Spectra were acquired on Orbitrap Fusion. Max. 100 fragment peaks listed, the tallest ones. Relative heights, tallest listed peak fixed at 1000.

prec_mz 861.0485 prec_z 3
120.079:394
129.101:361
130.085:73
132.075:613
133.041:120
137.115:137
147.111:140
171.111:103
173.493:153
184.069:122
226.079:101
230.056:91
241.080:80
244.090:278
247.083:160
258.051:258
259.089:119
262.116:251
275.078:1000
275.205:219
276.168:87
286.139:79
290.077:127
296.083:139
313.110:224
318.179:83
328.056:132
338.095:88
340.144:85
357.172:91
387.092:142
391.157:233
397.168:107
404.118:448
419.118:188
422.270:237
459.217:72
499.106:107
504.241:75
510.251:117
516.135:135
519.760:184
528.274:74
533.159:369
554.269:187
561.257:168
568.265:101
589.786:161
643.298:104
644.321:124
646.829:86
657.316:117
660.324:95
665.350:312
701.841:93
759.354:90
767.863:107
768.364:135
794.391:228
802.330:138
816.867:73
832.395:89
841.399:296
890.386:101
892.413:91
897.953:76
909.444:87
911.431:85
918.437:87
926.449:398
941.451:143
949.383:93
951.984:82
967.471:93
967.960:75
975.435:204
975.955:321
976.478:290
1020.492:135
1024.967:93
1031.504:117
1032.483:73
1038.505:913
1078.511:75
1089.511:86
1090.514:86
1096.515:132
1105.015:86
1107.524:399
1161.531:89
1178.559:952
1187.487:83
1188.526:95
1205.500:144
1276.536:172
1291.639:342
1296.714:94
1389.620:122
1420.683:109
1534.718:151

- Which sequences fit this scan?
  NC(+57.02)EEVGLFNELAS(+79.97)PFENEFKK
Confidence: very strong

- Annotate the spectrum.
  275.078 b2, 1178.559 y10-H3PO4, 1038.505 y8, 404.118 b3, 1107.524 y9-H3PO4, 926.449 y16-H3PO4++, 120.079 immonium F, 533.159 b4, 129.101 y1-H2O, 1291.639 y11-H3PO4, 665.350 y5, 841.399 y14-H3PO4++, 244.090 int(NE), 258.051 b2-NH3, 262.116 int(FN), 422.270 y3, 391.157 int(FNE), 794.391 y6, 275.205 y2, 975.435 y16++, 419.118 int(C(+57.02)EE), 554.269 y9-H3PO4++, 519.760 y8++, 1276.536 y10, 589.786 y10-H3PO4++, 247.083 a2, 1534.718 y13-H3PO4, 1205.500 y9, 941.451 y7, 387.092 b3-NH3, 147.111 y1, 802.330 b7, 768.364 y13-H3PO4++ iso1, 516.135 b4-NH3, 1020.492 y8-H2O, 290.077 int(C(+57.02)E), 1389.620 y11, 133.041 immonium C(cam), 259.089 int(EE), 1420.683 y12-H3PO4, 767.863 y13-H3PO4++, 171.111 int(GL), 226.079 int(NE-H2O), 890.386 y14++, 1024.967 y17++, 949.383 b8, 357.172 int(NEL), 276.168 int(FK), 1105.015 y19-H3PO4++, 1089.511 y18++, 318.179 int(GLF), 1187.487 y9-H2O, 241.080 int(EE-H2O), 286.139 int(EVG), 897.953 y15-H3PO4++, 504.241 int(LFNE), 816.867 y13++, 130.085 y1-NH3

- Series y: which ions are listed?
  y1, y2, y3, y5, y6, y7, y8, y9, y10, y11, y13, y14, y16, y17 and y18.

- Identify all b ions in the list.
  b2, b3, b4, b7 and b8.

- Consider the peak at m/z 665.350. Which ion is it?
  m/z 665.350 is labelled y5, which refers to the last 5 residues (NEFKK), charge 1+.